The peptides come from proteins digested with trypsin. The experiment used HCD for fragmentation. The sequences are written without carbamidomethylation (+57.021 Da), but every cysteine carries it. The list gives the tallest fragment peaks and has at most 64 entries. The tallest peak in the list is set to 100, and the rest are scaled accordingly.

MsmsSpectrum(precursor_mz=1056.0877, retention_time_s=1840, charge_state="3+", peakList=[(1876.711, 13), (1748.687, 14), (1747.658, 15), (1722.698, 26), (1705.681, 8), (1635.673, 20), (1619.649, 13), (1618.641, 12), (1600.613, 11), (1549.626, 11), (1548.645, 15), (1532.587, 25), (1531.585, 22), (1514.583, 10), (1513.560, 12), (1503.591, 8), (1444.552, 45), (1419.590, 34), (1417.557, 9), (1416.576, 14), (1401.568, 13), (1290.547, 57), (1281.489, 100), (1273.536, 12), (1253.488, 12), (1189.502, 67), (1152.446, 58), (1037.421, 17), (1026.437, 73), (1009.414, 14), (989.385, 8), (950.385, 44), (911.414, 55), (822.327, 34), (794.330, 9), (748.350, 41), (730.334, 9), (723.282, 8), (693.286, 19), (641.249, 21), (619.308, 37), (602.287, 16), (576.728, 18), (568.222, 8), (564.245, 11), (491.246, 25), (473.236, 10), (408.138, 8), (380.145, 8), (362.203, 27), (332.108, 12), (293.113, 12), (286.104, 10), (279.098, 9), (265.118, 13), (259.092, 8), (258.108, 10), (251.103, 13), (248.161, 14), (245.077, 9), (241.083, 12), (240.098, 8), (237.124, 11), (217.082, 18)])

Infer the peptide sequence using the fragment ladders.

The precursor has m/z 1056.0877 and charge 3+, which gives a neutral mass of 3165.241 Da.

y series | from C-terminus | start H2O + H+ (19.018):
y2 248.161: +229.143 = a gap that may be K + T (this step gives no order)
y3 362.203: +114.042 = N
y4 491.246: +129.043 = E
y5 619.308: +128.062 = Q
y6 748.350: +129.042 = E
y7 911.414: +163.064 = Y
y8 1026.437: +115.023 = D
y9 1189.502: +163.065 = Y
y10 1290.547: +101.045 = T
y11 1419.590: +129.043 = E
y12 1548.645: +129.055 = E
y13 1635.673: +87.028 = S
y14 1722.698: +87.025 = S
Remainder from the last y ion to MH+: 1443.55 = a stretch that the mass alone does not identify

The b ions, taken from the N-terminus, build up from a proton (1.007):
b2 293.113: +292.106 = a gap that may be E + Y (this step gives no order)
b4 564.245: +271.132 = a gap that may be D + R (this step gives no order)
b5 693.286: +129.041 = E
b6 822.327: +129.041 = E
b7 950.385: +128.058 = Q
b8 1037.421: +87.036 = S
b9 1152.446: +115.025 = D
b10 1281.489: +129.043 = E
b11 1444.552: +163.063 = Y
b12 1531.585: +87.033 = S
b14 1747.658: +216.073 = a gap that may be D + T, or E + S (this step gives no order)
b15 1876.711: +129.053 = E

These singly charged ions give only part of the sequence: <gap 292.106><gap 271.132>EEQSDEYSSEETYDYEQEN<gap 229.143>.

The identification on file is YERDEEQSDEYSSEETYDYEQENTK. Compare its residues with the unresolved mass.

YE accounts for the 292.106 gap (calc. 292.106).
RD accounts for the 271.132 gap (calc. 271.128).
TK accounts for the 229.143 gap (calc. 229.143).
Calculated mass 3165.233 Da; observed 3165.241 Da.

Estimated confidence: near certain
Annotated peaks: {"y2+": 248.161, "y3+": 362.203, "y4+": 491.246, "y5+": 619.308, "y6+": 748.350, "y7+": 911.414, "y8+": 1026.437, "y9+": 1189.502, "y10+": 1290.547, "y11+": 1419.590, "y12+": 1548.645, "y13+": 1635.673, "y14+": 1722.698, "b2+": 293.113, "b4+": 564.245, "b5+": 693.286, "b6+": 822.327, "b7+": 950.385, "b8+": 1037.421, "b9+": 1152.446, "b9++": 576.728, "b10+": 1281.489, "b10++": 641.249, "b11+": 1444.552, "b12+": 1531.585, "b14+": 1747.658, "b15+": 1876.711, "b16++": 989.385, "y4-H2O+": 473.236, "y4-H2O++": 237.124, "y5-NH3+": 602.287, "y6-H2O+": 730.334, "y8-NH3+": 1009.414, "y10-NH3+": 1273.536, "y11-H2O+": 1401.568, "y14-NH3+": 1705.681, "b12-H2O+": 1513.560, "b13-H2O+": 1600.613, "a2+": 265.118, "a6+": 794.330, "a10+": 1253.488, "a12+": 1503.591, "internal SE": 217.082, "internal EQ-H2O": 240.098, "internal EE-H2O": 241.083, "internal DE": 245.077, "internal YS": 251.103, "internal EQ": 258.108, "internal EE": 259.092, "internal YD": 279.098, "internal SDE": 332.108, "internal EYS": 380.145, "internal DEY": 408.138, "b12+ isotope": 1532.587}